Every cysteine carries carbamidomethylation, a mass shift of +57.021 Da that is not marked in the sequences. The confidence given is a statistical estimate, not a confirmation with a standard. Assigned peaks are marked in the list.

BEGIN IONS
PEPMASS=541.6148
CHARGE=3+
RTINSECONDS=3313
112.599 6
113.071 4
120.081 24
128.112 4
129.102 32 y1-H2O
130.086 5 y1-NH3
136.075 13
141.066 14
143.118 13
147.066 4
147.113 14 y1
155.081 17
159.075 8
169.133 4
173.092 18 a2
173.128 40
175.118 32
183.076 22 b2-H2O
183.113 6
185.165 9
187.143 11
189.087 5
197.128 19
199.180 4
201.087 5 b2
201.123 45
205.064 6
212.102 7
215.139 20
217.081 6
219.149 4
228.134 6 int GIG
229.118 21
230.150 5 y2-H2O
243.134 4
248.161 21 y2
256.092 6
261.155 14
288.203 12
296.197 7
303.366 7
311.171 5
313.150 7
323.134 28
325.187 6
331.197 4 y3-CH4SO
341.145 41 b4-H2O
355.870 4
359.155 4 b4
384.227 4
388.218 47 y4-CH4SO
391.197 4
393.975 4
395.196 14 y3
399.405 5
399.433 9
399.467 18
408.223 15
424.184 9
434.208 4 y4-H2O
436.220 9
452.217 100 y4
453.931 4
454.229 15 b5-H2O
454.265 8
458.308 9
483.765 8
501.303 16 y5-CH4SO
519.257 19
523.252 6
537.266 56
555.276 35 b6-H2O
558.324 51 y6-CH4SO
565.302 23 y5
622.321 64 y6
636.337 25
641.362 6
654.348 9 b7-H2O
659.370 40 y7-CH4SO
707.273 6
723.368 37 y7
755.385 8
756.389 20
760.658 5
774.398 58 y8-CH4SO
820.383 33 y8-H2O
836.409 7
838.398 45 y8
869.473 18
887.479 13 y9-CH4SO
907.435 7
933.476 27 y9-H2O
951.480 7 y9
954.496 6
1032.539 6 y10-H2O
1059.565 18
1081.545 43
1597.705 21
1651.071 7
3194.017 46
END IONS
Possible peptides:
1. EAGTLTVLDTGIGM(+15.99)TK - 0.99
Molecular formula: C68H119N17O26S | Taxon: Schistosoma mansoni | Order not shown by the fragments: E1-A2, G3-T4, L5-V7

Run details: Derived from Schistosoma mansoni. Sample conditions: material: esophageal fragment of adult worm; time: adult, 45 days after mouse infection. Enzyme used for proteolysis: trypsin. Tandem mass spectra were obtained on Q Exactive HF.